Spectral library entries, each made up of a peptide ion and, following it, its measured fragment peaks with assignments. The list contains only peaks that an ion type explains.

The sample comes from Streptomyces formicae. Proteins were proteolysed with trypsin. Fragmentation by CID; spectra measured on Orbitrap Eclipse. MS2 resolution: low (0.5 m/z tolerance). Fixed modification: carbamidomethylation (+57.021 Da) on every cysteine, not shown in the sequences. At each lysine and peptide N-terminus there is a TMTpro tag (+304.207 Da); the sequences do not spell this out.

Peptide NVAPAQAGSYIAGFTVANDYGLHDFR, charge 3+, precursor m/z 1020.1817
507.31	20	b8 2+
518.39	18	b2
574.25	20	y4
589.36	100	b3
688.83	21	b11 2+
724.46	19	b12 2+
744.41	24	y6
757.36	17	b5
885.45	27	b6
907.44	36	y7
956.54	19	b7
1082.59	20	b9-H2O
1136.54	30	y9
1207.48	68	y10
1208.52	22	y10 M+1
1263.66	31	b10
1306.60	33	y11
1369.66	41	b24 2+
1376.66	31	b11
1407.66	49	y12
1408.62	19	y12 M+1
1447.77	19	b12
1554.69	17	y13
1611.76	35	y14
1612.73	23	y14 M+1
1682.78	24	y15
1683.65	18	y15 M+1
Match confidence: 0.99